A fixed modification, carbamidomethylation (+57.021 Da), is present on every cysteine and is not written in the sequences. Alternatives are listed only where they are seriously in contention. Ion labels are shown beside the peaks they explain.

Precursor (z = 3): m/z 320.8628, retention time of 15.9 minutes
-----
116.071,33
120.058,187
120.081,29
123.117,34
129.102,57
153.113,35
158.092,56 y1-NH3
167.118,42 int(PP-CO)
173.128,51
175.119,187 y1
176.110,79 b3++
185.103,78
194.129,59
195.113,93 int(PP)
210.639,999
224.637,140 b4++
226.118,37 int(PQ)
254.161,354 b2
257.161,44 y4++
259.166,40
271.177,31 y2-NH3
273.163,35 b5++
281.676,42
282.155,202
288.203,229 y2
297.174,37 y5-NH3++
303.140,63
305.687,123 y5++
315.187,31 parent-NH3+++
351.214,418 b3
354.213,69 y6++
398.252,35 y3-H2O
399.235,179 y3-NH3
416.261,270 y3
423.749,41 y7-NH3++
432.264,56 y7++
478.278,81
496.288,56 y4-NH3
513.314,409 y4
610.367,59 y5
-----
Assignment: PRPPPQLR (very high)
PTMs: none
Chemical formula: C43H73N15O10
Monoisotopic mass: 959.5665 Da
Precursor mass error: +0.1 ppm
Explained intensity: 61%
Backbone bonds with an ion: 7 of 7
Measured neutral mass: 959.567 Da
Order not shown by the fragments: none

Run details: The sample comes from Homo sapiens. Affinity or immunoprecipitation of ASK complexes from cell lysates, tryptic digestion, stable isotope-labelled peptide standards; size exclusion fractionation; LC-MS/MS on Q Exactive Plus with discovery and parallel reaction monitoring acquisition. Recorded for this sample: tag: FLAG. Protein cleavage by trypsin. Fragmentation was done with HCD.